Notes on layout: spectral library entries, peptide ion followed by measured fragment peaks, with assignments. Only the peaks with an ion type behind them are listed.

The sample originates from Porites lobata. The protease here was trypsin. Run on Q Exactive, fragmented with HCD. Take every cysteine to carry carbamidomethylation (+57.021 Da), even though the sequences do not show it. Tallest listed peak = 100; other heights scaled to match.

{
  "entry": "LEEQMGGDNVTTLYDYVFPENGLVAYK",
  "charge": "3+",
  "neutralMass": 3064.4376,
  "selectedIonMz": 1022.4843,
  "MZ": [215.139,227.103,235.144,243.134,251.103,258.109,263.139,279.098,310.176,341.146,372.176,378.166,381.213,392.181,398.167,442.161,480.282,493.230,495.767,500.235,511.252,569.300,610.321,631.274,650.388,688.301,764.430,860.344,893.472,974.385,990.525,1056.434,1073.456,1137.593,1157.487,1174.504,1236.662,1257.541,1275.553,1370.624,1388.636,1399.725,1514.752,1666.728,1677.817],
  "height": [10.0,7.5,6.0,12.1,6.5,4.8,4.0,14.4,10.1,6.5,6.9,3.8,15.1,13.0,3.8,9.5,9.6,6.7,26.3,8.3,5.6,15.8,7.6,9.7,6.9,4.9,11.0,5.0,7.4,4.8,100.0,5.6,18.7,70.1,5.4,8.9,16.3,13.0,10.2,5.5,9.4,7.6,8.6,9.8,4.8],
  "ann": ["a2","PE internal","YV-28 internal","b2","YD-28 internal","EQ internal","YV internal","YD internal","y2","PEN internal","b3","DYV internal","y3","LYD internal","PENG internal","YDY internal","y4","TLYD internal","y9^2+","b4","PENGL internal","y10^2+","y11-17^2+","b5","y6","b6","y7","b8","y8","b9","y9","b10-17","b10","y10","b11-17","b11","y11","b12-18","b12","b13-18","b13","y12","y13","b15","y14"]
}
Confidence in the match: 0.99

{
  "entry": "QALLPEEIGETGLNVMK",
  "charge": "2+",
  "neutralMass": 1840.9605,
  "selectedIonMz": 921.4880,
  "MZ": [129.102,130.086,147.113,172.108,182.092,183.149,185.128,200.103,211.144,227.103,228.134,278.153,285.192,295.176,296.161,313.187,356.145,398.276,408.261,426.271,469.229,491.264,661.372,708.856,762.418,912.488,912.985,948.481,1061.566,1190.607,1319.651,1398.692,1399.685,1416.704,1529.788],
  "height": [6.2,4.3,10.2,7.9,6.6,5.5,6.0,34.0,7.4,10.2,10.2,6.5,12.9,14.5,13.9,100.0,13.1,6.4,12.1,15.9,6.4,5.9,6.9,15.7,8.9,6.1,9.5,20.7,9.6,7.6,4.2,4.2,4.4,84.1,8.1],
  "ann": ["y1-18","y1-17","y1","a2","b2-18","LP-28 internal","AL internal","b2","LP internal","PE internal","LN internal","y2","a3","b3-18","b3-17","b3","PEE internal","a4","b4-18","b4","LPEE internal","y4","y6","y13^2+","y7","parent-18^2+","parent-18^2+ 13C","y9","y10","y11","y12","y13-18","y13-17","y13","y14"]
}
Confidence in the match: 0.99